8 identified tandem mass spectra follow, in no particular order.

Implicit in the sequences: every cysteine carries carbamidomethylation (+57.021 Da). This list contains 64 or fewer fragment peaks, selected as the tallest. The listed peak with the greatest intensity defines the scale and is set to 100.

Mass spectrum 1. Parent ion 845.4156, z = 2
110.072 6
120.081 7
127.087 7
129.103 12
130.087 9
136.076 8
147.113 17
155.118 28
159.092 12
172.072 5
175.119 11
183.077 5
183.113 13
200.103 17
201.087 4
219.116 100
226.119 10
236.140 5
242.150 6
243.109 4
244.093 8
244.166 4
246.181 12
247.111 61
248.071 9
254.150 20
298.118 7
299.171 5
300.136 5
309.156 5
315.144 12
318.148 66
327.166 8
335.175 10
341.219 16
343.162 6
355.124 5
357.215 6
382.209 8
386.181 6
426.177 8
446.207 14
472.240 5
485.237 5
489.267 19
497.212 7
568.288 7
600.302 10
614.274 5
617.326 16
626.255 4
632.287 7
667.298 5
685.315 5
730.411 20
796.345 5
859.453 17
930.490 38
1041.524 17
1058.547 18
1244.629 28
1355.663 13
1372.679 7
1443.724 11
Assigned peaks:
y1 +K 147.11
y2 +V 246.18
y4 +NE 489.27
y5 +Q 617.33
y6 +L 730.41
y7 +E 859.45
y8 +A 930.49
y9 +Q 1058.55
y10 +W 1244.63
y11 +Q 1372.68
y12 +A 1443.72
b2 +M(ox)V 247.11
b3 +A 318.15
b4 +Q 446.21
b5 +W 632.29
y1-18 129.10
y1-17 130.09
y3-18 357.22
y4-17 472.24
y5-17 600.30
y9-17 1041.52
y11-17 1355.66
b2-64 183.11
b3-64 254.15
b3-18 300.14
b4-64 382.21
b5-64 568.29
b5-18 614.27
a2 219.12
int. AE-18 183.08
int. AQ 200.10
int. AE 201.09
int. LQ 242.15
int. QN 243.11
int. NE 244.09
int. VAQ 299.17
int. QW 315.14
int. NEV 343.16
int. AQW 386.18
int. ELQN 485.24
imm. W 159.09
Possible sequences:
#1 M(ox)VAQWQAELQNEVK	confident
Molecular formula: C73H116N20O24S
Backbone bonds with an ion: 11 of 13

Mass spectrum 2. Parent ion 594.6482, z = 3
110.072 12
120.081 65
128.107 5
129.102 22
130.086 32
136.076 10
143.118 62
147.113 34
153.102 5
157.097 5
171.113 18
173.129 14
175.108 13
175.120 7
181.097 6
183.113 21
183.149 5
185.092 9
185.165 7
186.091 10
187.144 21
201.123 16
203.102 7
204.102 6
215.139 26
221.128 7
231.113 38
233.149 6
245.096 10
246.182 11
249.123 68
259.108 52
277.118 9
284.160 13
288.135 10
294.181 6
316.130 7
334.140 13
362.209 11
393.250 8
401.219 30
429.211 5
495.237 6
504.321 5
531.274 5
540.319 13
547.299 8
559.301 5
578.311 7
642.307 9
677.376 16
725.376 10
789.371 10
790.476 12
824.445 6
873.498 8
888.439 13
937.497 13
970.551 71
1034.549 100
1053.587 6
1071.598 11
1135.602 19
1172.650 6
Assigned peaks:
y1 +K 147.11
y2 +V 246.18
y3 +F 393.25
y4 +F 540.32
y5 +H 677.38
y7 +M(ox)L 937.50
y8 +P 1034.55
y9 +T 1135.60
b2 +EF 277.12
b3 +G 334.14
y1-18 129.10
y1-17 130.09
y7-64 873.50
y8-64 970.55
y9-64 1071.60
y9-18(2+) 559.30
y10-64 1172.65
b2-18 259.11
b3-18 316.13
b4-18 429.21
a2 249.12
int. GI-28 143.12
int. GI 171.11
int. VT-28 173.13
int. TT-28 175.11
int. VT-18 183.11
int. TT-18 185.09
int. VT 201.12
int. TT 203.10
int. PM(ox) 245.10
int. PM(ox)LH 495.24
int. HFFV 531.27
int. PM(ox)LHF 642.31
int. PM(ox)LHFF 789.37
imm. H 110.07
imm. F 120.08
Possible sequences:
#1 EFGIVTTPM(ox)LHFFVK	confident
Molecular formula: C86H128N18O21S
Backbone bonds with an ion: 10 of 14

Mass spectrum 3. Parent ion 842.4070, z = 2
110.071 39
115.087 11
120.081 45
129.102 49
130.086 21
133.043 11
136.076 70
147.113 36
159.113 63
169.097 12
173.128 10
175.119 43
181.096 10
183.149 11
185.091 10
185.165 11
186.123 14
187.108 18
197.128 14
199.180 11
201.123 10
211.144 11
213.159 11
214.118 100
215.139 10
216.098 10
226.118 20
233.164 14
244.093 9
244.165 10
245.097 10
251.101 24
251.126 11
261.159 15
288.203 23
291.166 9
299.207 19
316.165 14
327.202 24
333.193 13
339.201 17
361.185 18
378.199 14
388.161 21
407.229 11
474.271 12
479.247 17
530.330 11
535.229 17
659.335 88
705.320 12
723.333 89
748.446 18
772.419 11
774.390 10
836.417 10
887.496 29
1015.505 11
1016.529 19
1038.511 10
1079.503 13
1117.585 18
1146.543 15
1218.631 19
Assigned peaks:
y1 +K 147.11
y3 +SG 291.17
y4 +S 378.20
y5 +T 479.25
y7 +PM(ox) 723.33
y8 +L 836.42
y10 +DQ 1079.50
b3 +GGV 214.12
b4 +I 327.20
b5 +F 474.27
y1-18 129.10
y1-17 130.09
y2-17 187.11
y7-64 659.34
y7-18 705.32
y8-64 772.42
y10-64 1015.51
y11-64 1146.54
a3 186.12
a4 299.21
int. QLP 339.20
imm. F 120.08
Possible sequences:
#1 GGVIFMDQLPM(ox)TSSGK	confident
Molecular formula: C72H118N18O24S2
Backbone bonds with an ion: 10 of 15

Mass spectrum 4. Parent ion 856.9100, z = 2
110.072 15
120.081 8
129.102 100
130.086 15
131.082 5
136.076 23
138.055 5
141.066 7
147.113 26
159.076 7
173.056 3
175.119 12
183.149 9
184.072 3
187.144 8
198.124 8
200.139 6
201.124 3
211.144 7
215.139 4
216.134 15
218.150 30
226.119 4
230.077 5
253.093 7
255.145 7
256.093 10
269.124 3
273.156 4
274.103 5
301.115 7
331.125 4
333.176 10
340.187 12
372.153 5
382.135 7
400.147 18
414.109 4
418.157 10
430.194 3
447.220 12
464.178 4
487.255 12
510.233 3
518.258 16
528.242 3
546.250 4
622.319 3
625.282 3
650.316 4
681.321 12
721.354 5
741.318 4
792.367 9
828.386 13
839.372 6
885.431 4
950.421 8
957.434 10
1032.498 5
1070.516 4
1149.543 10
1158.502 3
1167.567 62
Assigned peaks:
y1 +K 147.11
y2 +A 218.15
y3 +D 333.18
y4 +N 447.22
y5 +A 518.26
y6 +Y 681.32
y7 +F 828.39
y8 +E 957.43
y9 +I 1070.52
y10 +P 1167.57
b2 +GT 159.08
b3 +D 274.10
b4 +G 331.13
b5 +S 418.16
b6 +K 546.25
b9 +PIE 885.43
b10 +F 1032.50
y1-18 129.10
y1-17 130.09
y2-18 200.14
y2-17 201.12
y4-17 430.19
b2-18 141.07
b3-18 256.09
b5-18 400.15
b6-18 528.24
a2 131.08
int. DG 173.06
int. PI-28 183.15
int. SK-18 198.12
int. PI 211.14
int. SK 216.13
int. ND 230.08
int. GSK-18 255.15
int. GSK 273.16
int. AND 301.12
int. PIE 340.19
int. ANDA 372.15
int. YAND 464.18
int. PIEF 487.26
int. PIEFY 650.32
int. PIEFYA 721.35
imm. F 120.08
imm. Y 136.08
Possible sequences:
#1 GTDGSKPIEFYANDAK	confident
Molecular formula: C75H113N19O27
Backbone bonds with an ion: 14 of 15

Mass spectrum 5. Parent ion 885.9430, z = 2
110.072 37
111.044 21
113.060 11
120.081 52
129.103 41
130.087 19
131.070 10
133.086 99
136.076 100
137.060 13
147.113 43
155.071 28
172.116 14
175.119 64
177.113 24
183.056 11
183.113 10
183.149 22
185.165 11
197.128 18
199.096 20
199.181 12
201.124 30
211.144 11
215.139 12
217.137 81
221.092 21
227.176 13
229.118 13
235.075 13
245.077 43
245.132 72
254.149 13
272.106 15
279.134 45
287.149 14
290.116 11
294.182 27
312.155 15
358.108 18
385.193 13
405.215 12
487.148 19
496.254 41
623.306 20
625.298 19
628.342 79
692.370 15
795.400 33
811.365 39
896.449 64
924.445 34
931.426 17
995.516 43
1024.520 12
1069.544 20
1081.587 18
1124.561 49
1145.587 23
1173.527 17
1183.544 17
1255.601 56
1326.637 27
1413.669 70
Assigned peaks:
y1 +R 175.12
y4 +GTY 496.25
y5 +E 625.30
y7 +GI 795.40
y8 +T 896.45
y9 +V 995.52
y10 +E 1124.56
y11 +M 1255.60
y12 +A 1326.64
y13 +S 1413.67
b2 +ML 245.13
a2 217.14
int. SAM-18 272.11
int. SAM 290.12
imm. Y 136.08
Possible sequences:
#1 MLISAMEVTGIEGTYR	confident
Molecular formula: C76H127N19O25S2
Backbone bonds with an ion: 11 of 15

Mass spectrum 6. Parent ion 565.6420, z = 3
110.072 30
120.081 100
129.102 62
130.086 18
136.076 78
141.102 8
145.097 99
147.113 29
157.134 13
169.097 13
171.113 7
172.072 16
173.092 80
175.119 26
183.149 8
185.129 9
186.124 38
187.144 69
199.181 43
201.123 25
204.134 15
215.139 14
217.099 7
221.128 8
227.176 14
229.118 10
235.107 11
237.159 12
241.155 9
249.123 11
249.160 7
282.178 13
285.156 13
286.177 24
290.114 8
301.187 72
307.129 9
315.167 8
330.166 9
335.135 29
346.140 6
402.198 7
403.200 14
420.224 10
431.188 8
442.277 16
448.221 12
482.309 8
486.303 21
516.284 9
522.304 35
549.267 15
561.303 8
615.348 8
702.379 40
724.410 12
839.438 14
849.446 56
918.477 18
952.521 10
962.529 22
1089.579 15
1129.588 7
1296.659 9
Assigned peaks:
y1 +K 147.11
y2 +G 204.13
y3 +P 301.19
y5 +GK 486.30
y6 +E 615.35
y7 +S 702.38
y8 +F 849.45
y9 +L 962.53
y12 +GNY 1296.66
b2 +TA 173.09
b3 +L 286.18
y1-18 129.10
y1-17 130.09
y2-18 186.12
a2 145.10
int. AL-28 157.13
int. LG 171.11
int. GN 172.07
int. AL 185.13
int. LL-28 199.18
int. FS-18 217.10
int. LL 227.18
int. FS 235.11
int. LGN 285.16
int. EGK 315.17
int. GNY 335.14
int. SEGK 402.20
int. LGNY 448.22
imm. F 120.08
imm. Y 136.08
Possible sequences:
#1 TALLGNYLFSEGKPGK	confident
Molecular formula: C78H123N19O23
Backbone bonds with an ion: 11 of 15

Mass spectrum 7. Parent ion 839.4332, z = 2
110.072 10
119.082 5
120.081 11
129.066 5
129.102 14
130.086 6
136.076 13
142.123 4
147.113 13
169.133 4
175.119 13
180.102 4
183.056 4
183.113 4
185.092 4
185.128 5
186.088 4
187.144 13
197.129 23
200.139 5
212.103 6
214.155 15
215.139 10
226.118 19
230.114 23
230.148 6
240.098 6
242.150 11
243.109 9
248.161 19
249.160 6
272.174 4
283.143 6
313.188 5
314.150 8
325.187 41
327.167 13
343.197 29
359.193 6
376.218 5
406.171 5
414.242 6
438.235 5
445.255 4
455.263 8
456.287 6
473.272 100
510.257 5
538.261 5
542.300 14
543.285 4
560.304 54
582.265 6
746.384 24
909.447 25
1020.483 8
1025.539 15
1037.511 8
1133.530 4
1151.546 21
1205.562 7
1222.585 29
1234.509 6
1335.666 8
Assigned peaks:
y1 +K 147.11
y2 +T 248.16
y3 +Q 376.22
y4 +P 473.27
y5 +S 560.30
y6 +W 746.38
y7 +Y 909.45
y8 +Q 1037.51
y9 +N 1151.55
y10 +A 1222.59
y11 +L 1335.67
b2 +IT 215.14
b3 +Q 343.20
y1-18 129.10
y1-17 130.09
y2-18 230.15
y3-17 359.19
y4-18 455.26
y8-17 1020.48
y9-18 1133.53
y10-17 1205.56
b2-18 197.13
b3-18 325.19
a2 187.14
int. SP 185.09
int. LA 185.13
int. AN 186.09
int. TQ-18 212.10
int. QL-28 214.16
int. PQ 226.12
int. TQ 230.11
int. QL 242.15
int. NQ 243.11
int. QLA 313.19
int. PQT 327.17
int. NQY 406.17
imm. Y 136.08
Possible sequences:
#1 ITQLANQYWSPQTK	confident
Molecular formula: C76H116N20O23
Backbone bonds with an ion: 12 of 13

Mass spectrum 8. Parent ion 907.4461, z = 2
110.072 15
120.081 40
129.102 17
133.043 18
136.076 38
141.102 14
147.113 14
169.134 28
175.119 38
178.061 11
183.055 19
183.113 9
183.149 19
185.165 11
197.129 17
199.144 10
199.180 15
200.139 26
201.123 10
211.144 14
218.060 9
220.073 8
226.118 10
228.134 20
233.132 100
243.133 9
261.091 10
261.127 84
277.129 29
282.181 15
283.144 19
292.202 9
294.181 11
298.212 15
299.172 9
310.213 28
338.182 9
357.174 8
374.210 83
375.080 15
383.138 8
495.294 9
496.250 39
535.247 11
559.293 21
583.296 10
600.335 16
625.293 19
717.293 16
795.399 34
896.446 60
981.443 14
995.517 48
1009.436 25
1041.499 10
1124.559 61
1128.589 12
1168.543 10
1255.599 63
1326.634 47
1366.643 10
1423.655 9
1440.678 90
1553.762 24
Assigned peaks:
y1 +R 175.12
y2 +Y 338.18
y4 +GT 496.25
y5 +E 625.29
y7 +GI 795.40
y8 +T 896.45
y9 +V 995.52
y10 +E 1124.56
y11 +M 1255.60
y12 +A 1326.63
y13 +N 1440.68
y14 +I 1553.76
b2 +M(ox)L 261.13
b3 +I 374.21
b5 +NA 559.29
y13-17 1423.66
b2-64 197.13
b3-64 310.21
b5-64 495.29
a2 233.13
int. VT-18 183.11
int. IN-28 200.14
int. VT 201.12
int. IN 228.13
int. IE 243.13
int. ME 261.09
int. INA 299.17
int. GIEG 357.17
imm. Y 136.08
Possible sequences:
#1 M(ox)LINAMEVTGIEGTYR	confident
Molecular formula: C77H128N20O26S2
Backbone bonds with an ion: 12 of 15

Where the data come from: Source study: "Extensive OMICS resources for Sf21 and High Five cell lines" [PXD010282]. The study's record names Spodoptera frugiperda and Trichoplusia ni. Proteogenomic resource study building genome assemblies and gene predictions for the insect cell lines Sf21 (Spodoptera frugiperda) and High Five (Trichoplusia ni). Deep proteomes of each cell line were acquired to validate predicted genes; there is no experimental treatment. The proteins had been digested by trypsin. Peaks come from MaxQuant's processed lists, in which most multiply charged fragments are given as 1+.